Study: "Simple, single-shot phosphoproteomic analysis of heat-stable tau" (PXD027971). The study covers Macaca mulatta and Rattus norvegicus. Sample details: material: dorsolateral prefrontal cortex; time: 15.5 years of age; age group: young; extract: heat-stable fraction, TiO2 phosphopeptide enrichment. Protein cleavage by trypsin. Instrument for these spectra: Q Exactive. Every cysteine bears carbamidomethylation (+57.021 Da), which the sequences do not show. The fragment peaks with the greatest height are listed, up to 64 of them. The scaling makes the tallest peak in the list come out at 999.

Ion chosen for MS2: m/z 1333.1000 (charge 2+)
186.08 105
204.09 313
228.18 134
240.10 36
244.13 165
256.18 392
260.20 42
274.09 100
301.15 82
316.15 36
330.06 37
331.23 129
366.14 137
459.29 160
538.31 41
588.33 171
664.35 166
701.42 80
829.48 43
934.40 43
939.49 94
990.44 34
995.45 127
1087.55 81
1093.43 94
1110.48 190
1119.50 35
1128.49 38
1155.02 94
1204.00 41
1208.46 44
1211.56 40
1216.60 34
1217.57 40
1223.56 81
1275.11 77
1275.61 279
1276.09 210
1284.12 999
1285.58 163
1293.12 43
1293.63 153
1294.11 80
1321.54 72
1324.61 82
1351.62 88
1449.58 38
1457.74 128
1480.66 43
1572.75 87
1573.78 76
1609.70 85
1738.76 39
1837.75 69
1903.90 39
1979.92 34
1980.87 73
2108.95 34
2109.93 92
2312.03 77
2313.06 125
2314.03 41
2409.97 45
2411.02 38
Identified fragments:
228.18	a2
256.18	b2
260.20	y2
331.23	y3
459.29	y4
538.31	b5
588.33	y5
664.35	b7-98
701.42	y6
829.48	y7
990.44	b18-98^2
995.45	b10-98
1087.55	y9
1093.43	b10
1110.48	b11-98
1128.49	y19^2
1208.46	b11
1216.60	y10
1223.56	b12-98
1284.12	precursor-98^2
1321.54	b12
1351.62	b13-98
1449.58	b13
1457.74	y12
1480.66	b14-98
1572.75	y13
1609.70	b15-98
1738.76	b16-98
1903.90	y16
2108.95	b19-98
2312.03	y21-98
2313.06	y21-98 isotope
Top candidate: RVPGQGS[+79.9663]SEDDLQEEEQIEQAIK
How sure: fairly confident, 85%
Not ruled out: RVPGQGSS[+79.9663]EDDLQEEEQIEQAIK, doubtful, 10%
Localization is not certain.
Modified residues: phosphorylation on S7; Calculated mass: 2664.1916 Da; Mass error: -2.3 ppm; Intensity explained: 57%; Bond coverage: 15 of 22; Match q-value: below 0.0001; Residues whose order the peaks leave open: R1-V2, P3-G4, G6-S7, S8-D10, I22-K23